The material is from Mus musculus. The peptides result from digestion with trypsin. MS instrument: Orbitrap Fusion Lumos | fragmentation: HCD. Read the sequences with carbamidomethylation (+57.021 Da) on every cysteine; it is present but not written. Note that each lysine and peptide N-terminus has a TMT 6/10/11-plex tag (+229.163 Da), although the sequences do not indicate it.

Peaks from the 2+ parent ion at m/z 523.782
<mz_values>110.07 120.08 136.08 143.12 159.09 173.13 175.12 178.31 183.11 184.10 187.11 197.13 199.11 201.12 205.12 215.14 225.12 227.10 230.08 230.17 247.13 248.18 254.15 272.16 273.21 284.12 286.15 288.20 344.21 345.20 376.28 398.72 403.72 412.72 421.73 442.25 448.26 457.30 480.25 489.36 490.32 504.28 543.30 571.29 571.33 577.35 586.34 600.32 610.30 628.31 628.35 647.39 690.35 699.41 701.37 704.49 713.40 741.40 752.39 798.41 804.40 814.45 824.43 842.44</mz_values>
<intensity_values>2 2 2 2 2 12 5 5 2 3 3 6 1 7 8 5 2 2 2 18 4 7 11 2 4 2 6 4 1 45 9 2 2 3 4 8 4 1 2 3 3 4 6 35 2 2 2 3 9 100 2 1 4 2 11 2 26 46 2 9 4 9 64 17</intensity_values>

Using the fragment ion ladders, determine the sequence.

Precursor: m/z 523.782; charge: 2+; neutral mass: 1045.549 Da.

b series | from N-terminus | start H+ (1.007):
b1 345.20: +344.19 = D with the terminal +229.16
b2 442.25: +97.05 = P
b3 571.29: +129.04 = E
b4 628.31: +57.02 = G
b5 741.40: +113.09 = L/I
b6 842.44: +101.04 = T
Last b ion to whole peptide (MH+, less water): 186.11 = a mass that would fit S + V

These steps get as far as DPEGLT<gap 186.11>, leaving the gaps open. L stands for leucine or isoleucine, which have the same mass.

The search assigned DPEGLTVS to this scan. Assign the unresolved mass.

186.11 Da is VS, whose residues add up to 186.100.
Peptide mass: 1045.549 Da (calculated).

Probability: 0.98
Annotation:
mz,ion
173.13,int TV-CO
183.11,int TV-H2O
187.11,y2-H2O
197.13,int LT-H2O
199.11,int PE-CO
201.12,int TV
205.12,y2
215.14,int LT
227.10,int PE
230.17,cleaved tag
254.15,int GLT-H2O
272.16,int GLT
284.12,int PEG
345.20,b1
442.25,b2
543.30,a3
571.29,b3
600.32,a4
610.30,b4-H2O
628.31,b4
713.40,a5
741.40,b5
814.45,a6
824.43,b6-H2O
842.44,b6